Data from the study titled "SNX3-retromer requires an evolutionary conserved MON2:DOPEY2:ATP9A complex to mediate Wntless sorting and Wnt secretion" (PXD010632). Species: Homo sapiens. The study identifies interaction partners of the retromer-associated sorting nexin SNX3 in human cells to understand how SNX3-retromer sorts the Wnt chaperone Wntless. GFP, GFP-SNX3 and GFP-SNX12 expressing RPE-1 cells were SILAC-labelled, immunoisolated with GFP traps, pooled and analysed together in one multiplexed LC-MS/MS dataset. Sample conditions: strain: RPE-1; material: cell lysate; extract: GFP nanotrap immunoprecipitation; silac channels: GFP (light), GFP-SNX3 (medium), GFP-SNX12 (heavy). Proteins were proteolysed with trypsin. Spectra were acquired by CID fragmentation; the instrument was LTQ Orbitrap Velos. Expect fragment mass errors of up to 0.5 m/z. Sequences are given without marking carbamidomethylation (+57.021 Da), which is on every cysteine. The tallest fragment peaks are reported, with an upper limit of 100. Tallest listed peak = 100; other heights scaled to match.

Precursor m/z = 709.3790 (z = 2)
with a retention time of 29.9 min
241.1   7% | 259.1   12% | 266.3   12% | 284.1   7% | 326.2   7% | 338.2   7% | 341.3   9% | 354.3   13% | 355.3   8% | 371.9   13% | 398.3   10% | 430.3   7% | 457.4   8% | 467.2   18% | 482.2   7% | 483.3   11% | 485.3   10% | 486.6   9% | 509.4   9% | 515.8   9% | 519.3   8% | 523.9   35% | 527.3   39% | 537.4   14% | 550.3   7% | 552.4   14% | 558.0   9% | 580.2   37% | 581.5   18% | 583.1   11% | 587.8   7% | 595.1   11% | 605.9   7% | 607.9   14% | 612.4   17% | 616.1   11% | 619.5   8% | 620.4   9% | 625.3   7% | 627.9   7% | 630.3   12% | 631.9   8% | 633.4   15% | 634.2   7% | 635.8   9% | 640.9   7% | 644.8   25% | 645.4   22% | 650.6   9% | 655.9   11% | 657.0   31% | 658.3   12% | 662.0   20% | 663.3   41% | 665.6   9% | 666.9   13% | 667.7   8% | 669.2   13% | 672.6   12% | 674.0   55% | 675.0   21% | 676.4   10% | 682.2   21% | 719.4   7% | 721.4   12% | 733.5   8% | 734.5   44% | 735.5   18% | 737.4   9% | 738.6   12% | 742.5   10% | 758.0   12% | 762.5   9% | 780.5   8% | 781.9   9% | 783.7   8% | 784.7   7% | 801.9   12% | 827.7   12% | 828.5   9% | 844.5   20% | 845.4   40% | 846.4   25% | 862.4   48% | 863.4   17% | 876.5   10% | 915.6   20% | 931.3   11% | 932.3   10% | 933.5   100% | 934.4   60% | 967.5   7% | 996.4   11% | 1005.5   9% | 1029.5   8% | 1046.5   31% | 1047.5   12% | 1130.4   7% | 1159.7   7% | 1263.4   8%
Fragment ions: 241.1: b2-H2O, 259.1: b2, 284.1: y2, 398.3: y3, 467.2: b4-H2O, 485.3: b4, 523.9: y9(2+), 527.3: y4, 580.2: y10(2+), 663.3: y5, 734.5: y6, 735.5: y6 13C, 737.4: b7-H2O, 844.5: y7-H2O, 845.4: y7-NH3, 846.4: y7-NH3 13C, 862.4: y7, 863.4: y7 13C, 933.5: y8, 934.4: y8 13C, 1046.5: y9, 1047.5: y9 13C, 1159.7: y10
Possible sequences:
* EEILAQAK[Label:13C(6)15N(2)]ENEK[Label:13C(6)15N(2)] [99%]
Calculated mass: 1416.7431 Da
Backbone bonds with an ion: 9 of 11
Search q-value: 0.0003
Source protein: Myosin-9 (MYH9, P35579)
Position in protein: 1662-1673
Species: Homo sapiens
Neutral mass: 1416.743 Da
Order not shown by the fragments: E11-K12